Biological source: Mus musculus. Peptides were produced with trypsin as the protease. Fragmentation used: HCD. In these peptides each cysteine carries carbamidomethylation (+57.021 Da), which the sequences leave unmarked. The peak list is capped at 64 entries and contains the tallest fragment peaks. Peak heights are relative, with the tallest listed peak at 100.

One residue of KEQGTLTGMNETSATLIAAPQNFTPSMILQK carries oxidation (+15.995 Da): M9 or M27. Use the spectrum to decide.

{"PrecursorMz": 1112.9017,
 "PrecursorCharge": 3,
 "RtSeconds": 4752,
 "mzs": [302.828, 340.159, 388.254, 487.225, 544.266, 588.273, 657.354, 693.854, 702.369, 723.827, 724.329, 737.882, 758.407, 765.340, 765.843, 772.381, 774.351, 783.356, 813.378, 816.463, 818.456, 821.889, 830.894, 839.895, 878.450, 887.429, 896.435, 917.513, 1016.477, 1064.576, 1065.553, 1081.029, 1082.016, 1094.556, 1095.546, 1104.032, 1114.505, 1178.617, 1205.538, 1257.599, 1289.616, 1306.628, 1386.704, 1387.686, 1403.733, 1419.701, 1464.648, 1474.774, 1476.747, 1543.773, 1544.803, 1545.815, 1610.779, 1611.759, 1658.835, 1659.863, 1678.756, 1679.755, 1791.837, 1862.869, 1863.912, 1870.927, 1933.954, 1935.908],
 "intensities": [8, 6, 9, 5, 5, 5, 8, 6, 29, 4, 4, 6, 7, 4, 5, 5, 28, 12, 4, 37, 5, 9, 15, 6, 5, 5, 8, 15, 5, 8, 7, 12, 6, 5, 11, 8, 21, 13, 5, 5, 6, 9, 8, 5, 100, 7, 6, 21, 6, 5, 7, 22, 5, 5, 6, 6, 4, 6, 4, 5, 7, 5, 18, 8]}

M9 carries the modification: KEQGTLTGM[Oxidation]NETSATLIAAPQNFTPSMILQK. Take y12²⁺ at 702.369, y7 at 816.463 and y12 at 1403.733: this evidence fits M9 and not M27.

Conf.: 0.99
Ion assignments: 388.254 -> y3 | 816.463 -> y7 | 917.513 -> y8 | 1064.576 -> y9 | 1178.617 -> y10 | 1403.733 -> y12 | 702.369 -> y12²⁺ | 1474.774 -> y13 | 737.882 -> y13²⁺ | 1545.815 -> y14 | 544.266 -> b5 | 657.354 -> b6 | 758.407 -> b7 | 1205.538 -> b11 | 1464.648 -> b14 | 783.356 -> b15²⁺ | 839.895 -> b16²⁺ | 896.435 -> b17²⁺ | 1933.954 -> b19 | 1386.704 -> y12-NH3 | 693.854 -> y12-NH3²⁺ | 723.827 -> b14-H2O²⁺ | 724.329 -> b14-NH3²⁺ | 774.351 -> b15-H2O²⁺ | 830.894 -> b16-H2O²⁺ | 887.429 -> b17-H2O²⁺ | 340.159 -> int(PQN) | 487.225 -> int(PQNF) | 588.273 -> int(PQNFT)